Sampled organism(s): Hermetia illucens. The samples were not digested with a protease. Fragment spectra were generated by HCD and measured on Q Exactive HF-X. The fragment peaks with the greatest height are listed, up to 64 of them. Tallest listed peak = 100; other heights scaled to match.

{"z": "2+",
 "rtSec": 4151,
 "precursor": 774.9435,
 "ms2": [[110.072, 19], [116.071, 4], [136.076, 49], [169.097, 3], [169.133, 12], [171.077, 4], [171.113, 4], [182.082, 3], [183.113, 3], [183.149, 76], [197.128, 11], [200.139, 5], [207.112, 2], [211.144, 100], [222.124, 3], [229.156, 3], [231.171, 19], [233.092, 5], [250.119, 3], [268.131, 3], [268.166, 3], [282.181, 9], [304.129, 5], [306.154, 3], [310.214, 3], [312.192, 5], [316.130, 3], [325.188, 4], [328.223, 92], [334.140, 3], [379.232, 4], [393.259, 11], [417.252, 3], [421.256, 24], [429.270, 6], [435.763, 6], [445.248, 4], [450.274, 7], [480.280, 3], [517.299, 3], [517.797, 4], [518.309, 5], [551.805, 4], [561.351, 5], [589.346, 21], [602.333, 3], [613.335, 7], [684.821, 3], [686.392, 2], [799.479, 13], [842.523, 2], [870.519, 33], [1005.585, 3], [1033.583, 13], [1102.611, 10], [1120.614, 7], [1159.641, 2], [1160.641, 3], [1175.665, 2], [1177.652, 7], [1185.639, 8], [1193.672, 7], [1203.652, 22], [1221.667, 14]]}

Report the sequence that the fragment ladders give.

Converting the precursor at m/z 774.9435 (2+) to neutral mass gives 1547.872 Da.

y ladder, starting at 19.018 for water plus a proton, read from the C-terminus:
y2 231.171: +212.153 = tentatively L/I + V, order unknown
y3 328.223: +97.052 = P
y4 429.270: +101.047 = T
From the last y ion up to MH+: 1119.61 = an unresolved gap

b series, read from the N-terminus, starting from a proton (1.007):
b2 171.113: +170.106 = tentatively A + V, or G + L/I, order unknown
b4 421.256: +250.143 = tentatively H + L/I, order unknown
b5 518.309: +97.053 = P
b6 589.346: +71.037 = A
b7 686.392: +97.046 = P
b8 799.479: +113.087 = L/I
b9 870.519: +71.040 = A
b10 1033.583: +163.064 = Y
b11 1120.614: +87.031 = S
b12 1221.667: +101.053 = T
Last b ion to whole peptide (MH+, less water): 309.20 = an unresolved gap

Sequence with mass gaps: <170.106><250.143>PAPLAYSTP<212.153>. L = Leu or Ile.

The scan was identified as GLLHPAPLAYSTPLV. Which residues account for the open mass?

170.106 Da is GL, whose residues add up to 170.106.
250.143 Da is LH, whose residues add up to 250.143.
212.153 Da is LV, whose residues add up to 212.152.
Whole peptide: calculated 1547.871 Da, measured 1547.872.

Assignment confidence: firm
Peaks accounted for:
231.17  y2
328.22  y3
429.27  y4
171.11  b2
421.26  b4
518.31  b5
589.35  b6
686.39  b7
799.48  b8
870.52  b9
435.76  b9++
1033.58  b10
517.30  b10++
1120.61  b11
1221.67  b12
310.21  y3-H2O
1102.61  b11-H2O
551.81  b11-H2O++
1203.65  b12-H2O
602.33  b12-H2O++
393.26  a4
561.35  a6
842.52  a9
1005.59  a10
1193.67  a12
169.10  int(PA)
183.15  int(PL-CO)
211.14  int(PL)
282.18  int(APL)
306.15  int(HPA)
312.19  int(TPL)
379.23  int(PAPL)
445.25  int(PLAY)
450.27  int(PAPLA)
613.34  int(PAPLAY)
110.07  imm H
136.08  imm Y
517.80  b10++ isotope